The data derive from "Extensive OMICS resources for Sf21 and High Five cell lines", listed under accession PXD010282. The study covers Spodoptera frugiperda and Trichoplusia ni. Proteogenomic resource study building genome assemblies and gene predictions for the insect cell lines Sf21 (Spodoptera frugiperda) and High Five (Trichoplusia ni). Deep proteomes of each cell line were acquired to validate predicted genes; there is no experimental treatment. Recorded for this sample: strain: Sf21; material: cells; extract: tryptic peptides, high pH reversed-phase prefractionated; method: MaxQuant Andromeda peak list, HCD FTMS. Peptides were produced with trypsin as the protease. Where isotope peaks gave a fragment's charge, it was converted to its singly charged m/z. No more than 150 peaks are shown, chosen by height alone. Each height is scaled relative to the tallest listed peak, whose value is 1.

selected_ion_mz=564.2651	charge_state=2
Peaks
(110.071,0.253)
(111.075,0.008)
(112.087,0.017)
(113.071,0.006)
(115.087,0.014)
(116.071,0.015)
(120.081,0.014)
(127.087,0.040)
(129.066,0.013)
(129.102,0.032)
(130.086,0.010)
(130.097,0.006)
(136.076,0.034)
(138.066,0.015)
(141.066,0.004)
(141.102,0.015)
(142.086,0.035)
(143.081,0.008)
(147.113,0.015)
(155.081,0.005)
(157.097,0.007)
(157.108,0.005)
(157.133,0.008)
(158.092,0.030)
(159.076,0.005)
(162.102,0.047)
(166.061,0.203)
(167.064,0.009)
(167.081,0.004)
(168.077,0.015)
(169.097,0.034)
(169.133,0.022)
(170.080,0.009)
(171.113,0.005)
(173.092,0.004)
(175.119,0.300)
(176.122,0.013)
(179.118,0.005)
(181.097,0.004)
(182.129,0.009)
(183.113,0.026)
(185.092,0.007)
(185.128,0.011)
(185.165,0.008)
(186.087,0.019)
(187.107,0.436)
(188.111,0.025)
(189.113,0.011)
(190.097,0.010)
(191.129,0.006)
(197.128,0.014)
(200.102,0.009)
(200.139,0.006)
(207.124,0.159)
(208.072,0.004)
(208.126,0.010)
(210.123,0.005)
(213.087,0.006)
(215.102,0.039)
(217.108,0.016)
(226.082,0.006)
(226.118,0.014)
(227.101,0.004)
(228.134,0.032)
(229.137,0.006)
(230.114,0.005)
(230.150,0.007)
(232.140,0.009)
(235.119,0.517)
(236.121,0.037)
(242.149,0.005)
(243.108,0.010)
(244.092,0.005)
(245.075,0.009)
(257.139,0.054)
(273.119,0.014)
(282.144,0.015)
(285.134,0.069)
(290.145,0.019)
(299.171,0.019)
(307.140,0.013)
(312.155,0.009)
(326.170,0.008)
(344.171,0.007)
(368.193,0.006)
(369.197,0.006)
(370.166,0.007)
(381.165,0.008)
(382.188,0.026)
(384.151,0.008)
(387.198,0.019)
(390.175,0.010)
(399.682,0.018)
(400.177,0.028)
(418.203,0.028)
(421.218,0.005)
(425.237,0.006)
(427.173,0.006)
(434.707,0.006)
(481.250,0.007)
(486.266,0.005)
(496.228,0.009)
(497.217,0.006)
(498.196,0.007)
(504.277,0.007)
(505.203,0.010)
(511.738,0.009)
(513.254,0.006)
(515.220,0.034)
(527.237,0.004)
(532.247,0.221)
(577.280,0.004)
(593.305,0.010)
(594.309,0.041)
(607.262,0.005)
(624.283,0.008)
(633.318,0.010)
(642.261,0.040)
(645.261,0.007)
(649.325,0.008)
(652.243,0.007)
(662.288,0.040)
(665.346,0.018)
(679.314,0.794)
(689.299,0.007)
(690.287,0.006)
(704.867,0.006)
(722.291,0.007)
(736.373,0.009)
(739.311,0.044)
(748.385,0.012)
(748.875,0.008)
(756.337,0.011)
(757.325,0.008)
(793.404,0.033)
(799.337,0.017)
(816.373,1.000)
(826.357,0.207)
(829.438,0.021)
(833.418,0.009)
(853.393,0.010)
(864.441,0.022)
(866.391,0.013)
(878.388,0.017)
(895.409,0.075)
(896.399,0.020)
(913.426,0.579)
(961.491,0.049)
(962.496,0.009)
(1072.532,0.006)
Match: DVPHFNQDR
Est. probability: 99%
Not ruled out: nothing close
Theoretical neutral mass: 1126.5156 Da
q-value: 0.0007
Neutral mass: 1126.516 Da
Order not shown by the fragments: D1-V2
Peak identities: 110.071 [imm(H)], 111.075 [imm(H) M+1], 112.087 [imm(R-NH3)], 120.081 [imm(F)], 157.108 [y1-H2O], 158.092 [y1-NH3], 169.133 [int. VP-CO], 175.119 [y1], 176.122 [y1 M+1], 187.107 [a2], 188.111 [a2 M+1], 197.128 [int. VP], 207.124 [int. PH-CO], 208.126 [int. PH-CO M+1], 215.102 [b2], 235.119 [int. PH], 236.121 [int. PH M+1], 243.108 [int. NQ], 244.092 [int. QD], 257.139 [int. HF-CO], 273.119 [y2-NH3], 285.134 [int. HF], 290.145 [y2], 312.155 [b3], 382.188 [int. PHF], 390.175 [int. FNQ], 399.682 [y6-H2O²⁺], 400.177 [y6-NH3²⁺], 418.203 [y3], 496.228 [int. PHFN], 505.203 [int. FNQD], 515.220 [y4-NH3], 527.237 [int. HFNQ], 532.247 [y4], 624.283 [int. PHFNQ], 662.288 [y5-NH3], 679.314 [y5], 739.311 [int. PHFNQD], 816.373 [y6], 895.409 [y7-H2O], 896.399 [y7-NH3], 913.426 [y7]